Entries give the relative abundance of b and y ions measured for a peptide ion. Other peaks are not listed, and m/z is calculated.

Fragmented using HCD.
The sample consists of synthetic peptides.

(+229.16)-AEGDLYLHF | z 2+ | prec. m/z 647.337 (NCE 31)
#1 mass=878.446, height=100 (b(6)+)
#2 mass=991.530, height=77 (b(7)+)
#3 mass=303.145, height=65 (y(2)+)
#4 mass=715.382, height=57 (b(5)+)
#5 mass=602.298, height=45 (b(4)+)
#6 mass=564.798, height=9 (b(8)++)
#7 mass=416.229, height=7 (y(3)+)
#8 mass=430.250, height=5 (b(2)+)
#9 mass=301.207, height=4 (b(1)+)
#10 mass=692.377, height=3 (y(5)+)
#11 mass=487.271, height=2 (b(3)+)
#12 mass=579.293, height=2 (y(4)+)

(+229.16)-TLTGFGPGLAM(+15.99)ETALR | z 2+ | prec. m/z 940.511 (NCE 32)
#1 mass=331.218, height=100 (b(1)+)
#2 mass=444.302, height=84 (b(2)+)
#3 mass=749.440, height=76 (b(5)+)
#4 mass=545.350, height=72 (b(3)+)
#5 mass=175.119, height=67 (y(1)+)
#6 mass=806.461, height=64 (b(6)+)
#7 mass=602.371, height=54 (b(4)+)
#8 mass=460.288, height=47 (y(4)+)
#9 mass=1073.619, height=28 (b(9)+)
#10 mass=960.535, height=23 (b(8)+)
#11 mass=1131.583, height=23 (y(11)+)
#12 mass=1144.656, height=22 (b(10)+)
#13 mass=1074.561, height=19 (y(10)+)
#14 mass=359.240, height=18 (y(3)+)
#15 mass=1335.673, height=14 (y(13)+)
#16 mass=1436.720, height=14 (y(14)+)
#17 mass=589.330, height=13 (y(5)+)
#18 mass=288.203, height=8 (y(2)+)
#19 mass=1549.804, height=8 (y(15)+)
#20 mass=1278.651, height=6 (y(12)+)
#21 mass=736.366, height=5 (y(6)+)
#22 mass=1420.734, height=4 (b(12)+)
#23 mass=903.514, height=3 (b(7)+)
#24 mass=1291.692, height=3 (b(11)+)
#25 mass=1705.903, height=3 (b(15)+)
#26 mass=566.295, height=2 (y(11)++)
#27 mass=775.406, height=2 (y(15)++)
#28 mass=920.487, height=2 (y(8)+)
#29 mass=977.508, height=2 (y(9)+)
#30 mass=1521.782, height=2 (b(13)+)
#31 mass=1592.819, height=2 (b(14)+)

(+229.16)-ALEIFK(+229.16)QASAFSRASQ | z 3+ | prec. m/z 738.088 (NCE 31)
#1 mass=680.424, height=100 (b(8)++)
#2 mass=644.905, height=76 (b(7)++)
#3 mass=580.876, height=75 (b(6)++)
#4 mass=956.528, height=65 (y(15)++)
#5 mass=723.940, height=60 (b(9)++)
#6 mass=759.458, height=58 (b(10)++)
#7 mass=301.207, height=52 (b(1)+)
#8 mass=853.416, height=52 (y(8)+)
#9 mass=543.334, height=50 (b(3)+)
#10 mass=835.465, height=44 (y(13)++)
#11 mass=924.453, height=41 (y(9)+)
#12 mass=778.923, height=36 (y(12)++)
#13 mass=832.992, height=36 (b(11)++)
#14 mass=147.076, height=30 (y(1)+)
#15 mass=705.389, height=30 (y(11)++)
#16 mass=899.986, height=29 (y(14)++)
#17 mass=414.291, height=27 (b(2)+)
#18 mass=876.508, height=27 (b(12)++)
#19 mass=1052.512, height=27 (y(10)+)
#20 mass=656.418, height=25 (b(4)+)
#21 mass=234.108, height=23 (y(2)+)
#22 mass=766.384, height=14 (y(7)+)
#23 mass=548.279, height=12 (y(5)+)
#24 mass=1033.594, height=9 (b(15)++)

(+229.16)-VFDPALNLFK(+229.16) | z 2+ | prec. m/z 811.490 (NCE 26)
#1 mass=591.334, height=100 (b(3)+)
#2 mass=1031.645, height=86 (y(7)+)
#3 mass=329.239, height=14 (b(1)+)
#4 mass=1293.740, height=13 (y(9)+)
#5 mass=376.276, height=7 (y(1)+)
#6 mass=476.307, height=6 (b(2)+)
#7 mass=523.344, height=6 (y(2)+)
#8 mass=750.471, height=6 (y(4)+)
#9 mass=1146.672, height=6 (y(8)+)
#10 mass=872.508, height=5 (b(6)+)
#11 mass=1246.703, height=5 (b(9)+)
#12 mass=1099.635, height=4 (b(8)+)
#13 mass=636.428, height=3 (y(3)+)
#14 mass=759.424, height=3 (b(5)+)
#15 mass=863.555, height=3 (y(5)+)
#16 mass=986.551, height=3 (b(7)+)

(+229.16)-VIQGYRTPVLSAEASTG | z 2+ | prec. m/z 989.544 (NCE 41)
#1 mass=329.239, height=100 (b(1)+)
#2 mass=442.323, height=44 (b(2)+)
#3 mass=822.470, height=36 (b(13)++)
#4 mass=570.381, height=30 (b(3)+)
#5 mass=722.430, height=28 (b(11)++)
#6 mass=177.087, height=25 (y(2)+)
#7 mass=627.403, height=24 (b(4)+)
#8 mass=622.372, height=21 (b(9)++)
#9 mass=790.466, height=19 (b(5)+)
#10 mass=678.914, height=18 (b(10)++)
#11 mass=757.948, height=18 (b(12)++)
#12 mass=857.988, height=7 (b(14)++)
#13 mass=946.567, height=6 (b(6)+)
#14 mass=264.119, height=5 (y(3)+)
#15 mass=1443.852, height=4 (b(11)+)
#16 mass=1536.765, height=4 (y(15)+)
#17 mass=1649.849, height=4 (y(16)+)
#18 mass=572.837, height=3 (b(8)++)
#19 mass=1047.615, height=3 (b(7)+)
#20 mass=1243.736, height=3 (b(9)+)
#21 mass=1408.707, height=3 (y(14)+)
#22 mass=1356.820, height=2 (b(10)+)

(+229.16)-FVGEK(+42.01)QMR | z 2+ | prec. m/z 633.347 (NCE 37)
#1 mass=175.119, height=100 (y(1)+)
#2 mass=1091.576, height=21 (b(7)+)
#3 mass=377.239, height=15 (b(1)+)
#4 mass=889.456, height=13 (y(7)+)
#5 mass=662.371, height=11 (b(4)+)
#6 mass=604.324, height=9 (y(4)+)
#7 mass=832.477, height=9 (b(5)+)
#8 mass=790.388, height=8 (y(6)+)
#9 mass=476.307, height=6 (b(2)+)
#10 mass=960.535, height=6 (b(6)+)
#11 mass=416.742, height=3 (b(5)++)
#12 mass=306.159, height=2 (y(2)+)
#13 mass=434.218, height=2 (y(3)+)
#14 mass=533.328, height=2 (b(3)+)
#15 mass=546.292, height=1 (b(7)++)
#16 mass=733.366, height=1 (y(5)+)

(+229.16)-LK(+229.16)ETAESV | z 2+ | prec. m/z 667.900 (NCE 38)
#1 mass=565.845, height=100 (b(6)++)
#2 mass=501.323, height=39 (b(5)++)
#3 mass=609.361, height=39 (b(7)++)
#4 mass=465.805, height=34 (b(4)++)
#5 mass=205.118, height=12 (y(2)+)
#6 mass=343.254, height=9 (b(1)+)
#7 mass=992.546, height=8 (y(7)+)
#8 mass=118.086, height=4 (y(1)+)
#9 mass=829.555, height=4 (b(3)+)
#10 mass=930.602, height=3 (b(4)+)
#11 mass=1001.640, height=3 (b(5)+)
#12 mass=1130.682, height=3 (b(6)+)
#13 mass=700.512, height=2 (b(2)+)

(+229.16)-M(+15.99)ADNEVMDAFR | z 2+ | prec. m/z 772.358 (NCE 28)
#1 mass=393.224, height=100 (y(3)+)
#2 mass=175.119, height=27 (y(1)+)
#3 mass=981.446, height=25 (y(8)+)
#4 mass=563.270, height=19 (b(3)+)
#5 mass=377.206, height=15 (b(1)+)
#6 mass=1151.491, height=15 (b(8)+)
#7 mass=738.360, height=13 (y(6)+)
#8 mass=806.355, height=11 (b(5)+)
#9 mass=1167.510, height=8 (y(10)+)
#10 mass=322.187, height=4 (y(2)+)
#11 mass=491.227, height=4 (y(8)++)
#12 mass=508.251, height=4 (y(4)+)
#13 mass=905.424, height=4 (b(6)+)
#14 mass=677.313, height=3 (b(4)+)
#15 mass=1036.464, height=3 (b(7)+)
#16 mass=1096.473, height=3 (y(9)+)
#17 mass=1222.528, height=3 (b(9)+)
#18 mass=448.243, height=2 (b(2)+)
#19 mass=639.292, height=2 (y(5)+)
#20 mass=1369.597, height=2 (b(10)+)

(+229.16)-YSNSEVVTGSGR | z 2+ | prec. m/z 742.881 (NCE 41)
#1 mass=810.383, height=100 (b(5)+)
#2 mass=909.452, height=51 (b(6)+)
#3 mass=175.119, height=39 (y(1)+)
#4 mass=1092.528, height=34 (y(11)+)
#5 mass=393.234, height=31 (b(1)+)
#6 mass=675.378, height=29 (y(7)+)
#7 mass=681.341, height=23 (b(4)+)
#8 mass=594.308, height=19 (b(3)+)
#9 mass=477.242, height=18 (y(5)+)
#10 mass=376.194, height=17 (y(4)+)
#11 mass=480.266, height=17 (b(2)+)
#12 mass=576.310, height=16 (y(6)+)
#13 mass=891.453, height=15 (y(9)+)
#14 mass=1008.520, height=14 (b(7)+)
#15 mass=1005.496, height=11 (y(10)+)
#16 mass=232.140, height=9 (y(2)+)
#17 mass=319.172, height=7 (y(3)+)
#18 mass=804.421, height=7 (y(8)+)
#19 mass=1109.568, height=3 (b(8)+)
#20 mass=1166.589, height=2 (b(9)+)
#21 mass=1253.621, height=1 (b(10)+)

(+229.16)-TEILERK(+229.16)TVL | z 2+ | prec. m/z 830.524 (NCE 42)
#1 mass=460.260, height=100 (b(2)+)
#2 mass=573.345, height=51 (b(3)+)
#3 mass=331.218, height=37 (b(1)+)
#4 mass=686.429, height=36 (b(4)+)
#5 mass=815.471, height=31 (b(5)+)
#6 mass=689.476, height=26 (y(4)+)
#7 mass=845.577, height=22 (y(5)+)
#8 mass=971.572, height=17 (b(6)+)
#9 mass=600.898, height=16 (y(8)++)
#10 mass=715.443, height=16 (b(8)++)
#11 mass=423.292, height=14 (y(5)++)
#12 mass=764.977, height=14 (b(9)++)
#13 mass=1329.830, height=13 (y(9)+)
#14 mass=1087.704, height=12 (y(7)+)
#15 mass=1200.788, height=12 (y(8)+)
#16 mass=231.170, height=7 (y(2)+)
#17 mass=544.355, height=6 (y(7)++)
#18 mass=664.919, height=5 (b(7)++)
#19 mass=665.419, height=5 (y(9)++)
#20 mass=974.620, height=5 (y(6)+)
#21 mass=332.218, height=3 (y(3)+)
#22 mass=486.290, height=3 (b(6)++)
#23 mass=487.813, height=3 (y(6)++)

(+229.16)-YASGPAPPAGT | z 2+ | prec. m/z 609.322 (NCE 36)
#1 mass=776.414, height=100 (b(6)+)
#2 mass=442.230, height=71 (y(5)+)
#3 mass=608.324, height=70 (b(4)+)
#4 mass=345.177, height=25 (y(4)+)
#5 mass=705.377, height=20 (b(5)+)
#6 mass=551.303, height=16 (b(3)+)
#7 mass=464.271, height=15 (b(2)+)
#8 mass=393.234, height=14 (b(1)+)
#9 mass=120.066, height=2 (y(1)+)
#10 mass=177.087, height=1 (y(2)+)
#11 mass=610.320, height=1 (y(7)+)
#12 mass=873.467, height=1 (b(7)+)
#13 mass=1041.557, height=1 (b(9)+)

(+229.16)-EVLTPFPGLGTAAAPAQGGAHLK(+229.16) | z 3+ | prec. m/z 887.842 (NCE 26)
#1 mass=554.327, height=100 (y(9)++)
#2 mass=1107.647, height=76 (y(9)+)
#3 mass=916.534, height=65 (b(6)+)
#4 mass=672.413, height=38 (b(4)+)
#5 mass=589.846, height=29 (y(10)++)
#6 mass=873.497, height=20 (y(17)++)
#7 mass=811.499, height=18 (y(6)+)
#8 mass=376.276, height=14 (y(1)+)
#9 mass=1178.684, height=12 (y(10)+)
#10 mass=571.365, height=11 (b(3)+)
#11 mass=625.364, height=10 (y(11)++)
#12 mass=489.360, height=9 (y(2)+)
#13 mass=1554.873, height=9 (b(14)+)
#14 mass=626.419, height=8 (y(3)+)
#15 mass=1249.721, height=7 (y(11)+)
#16 mass=406.253, height=6 (y(6)++)
#17 mass=458.281, height=6 (b(2)+)
#18 mass=739.917, height=6 (y(14)++)
#19 mass=995.557, height=6 (y(19)++)
#20 mass=1183.692, height=6 (b(9)+)
#21 mass=313.713, height=5 (y(3)++)
#22 mass=470.282, height=5 (y(7)++)
#23 mass=660.883, height=5 (y(12)++)
#24 mass=939.557, height=5 (y(7)+)
#25 mass=1070.608, height=5 (b(8)+)
#26 mass=359.213, height=4 (b(1)+)
#27 mass=711.407, height=4 (y(13)++)
#28 mass=754.477, height=4 (y(5)+)
#29 mass=377.742, height=3 (y(5)++)
#30 mass=697.456, height=3 (y(4)+)
#31 mass=1010.594, height=3 (y(8)+)
#32 mass=1046.081, height=3 (y(20)++)
#33 mass=1240.714, height=3 (b(10)+)
#34 mass=1087.084, height=2 (b(21)++)
#35 mass=1143.626, height=2 (b(22)++)
#36 mass=1320.759, height=2 (y(12)+)
#37 mass=1412.799, height=2 (b(12)+)
#38 mass=1478.828, height=2 (y(14)+)
#39 mass=1483.836, height=2 (b(13)+)
#40 mass=349.232, height=1 (y(4)++)

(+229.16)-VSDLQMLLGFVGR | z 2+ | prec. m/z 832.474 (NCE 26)
#1 mass=531.298, height=100 (b(3)+)
#2 mass=1133.650, height=72 (y(10)+)
#3 mass=1335.709, height=44 (y(12)+)
#4 mass=329.239, height=40 (b(1)+)
#5 mass=1016.565, height=17 (b(7)+)
#6 mass=535.299, height=16 (y(5)+)
#7 mass=772.440, height=15 (b(5)+)
#8 mass=1129.649, height=15 (b(8)+)
#9 mass=1020.566, height=14 (y(9)+)
#10 mass=644.382, height=13 (b(4)+)
#11 mass=903.481, height=12 (b(6)+)
#12 mass=648.383, height=11 (y(6)+)
#13 mass=175.119, height=10 (y(1)+)
#14 mass=416.271, height=9 (b(2)+)
#15 mass=892.507, height=9 (y(8)+)
#16 mass=1186.670, height=8 (b(9)+)
#17 mass=1333.739, height=8 (b(10)+)
#18 mass=232.140, height=7 (y(2)+)
#19 mass=761.467, height=7 (y(7)+)
#20 mass=1489.829, height=6 (b(12)+)
#21 mass=1248.677, height=5 (y(11)+)
#22 mass=331.209, height=4 (y(3)+)

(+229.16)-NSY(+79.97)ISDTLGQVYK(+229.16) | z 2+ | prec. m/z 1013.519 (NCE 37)
#1 mass=376.276, height=100 (y(1)+)
#2 mass=539.339, height=99 (y(2)+)
#3 mass=344.213, height=63 (b(1)+)
#4 mass=989.418, height=53 (b(6)+)
#5 mass=823.488, height=52 (y(5)+)
#6 mass=638.407, height=43 (y(3)+)
#7 mass=1037.619, height=43 (y(7)+)
#8 mass=431.245, height=34 (b(2)+)
#9 mass=787.359, height=28 (b(4)+)
#10 mass=1239.678, height=25 (y(9)+)
#11 mass=674.275, height=24 (b(3)+)
#12 mass=936.572, height=19 (y(6)+)
#13 mass=766.466, height=17 (y(4)+)
#14 mass=1388.630, height=14 (b(10)+)
#15 mass=1090.466, height=12 (b(7)+)
#16 mass=1260.571, height=11 (b(9)+)
#17 mass=1152.646, height=10 (y(8)+)
#18 mass=874.391, height=9 (b(5)+)
#19 mass=1352.762, height=9 (y(10)+)
#20 mass=1203.550, height=8 (b(8)+)
#21 mass=1487.698, height=8 (b(11)+)
#22 mass=1682.824, height=4 (y(12)+)
#23 mass=1650.761, height=3 (b(12)+)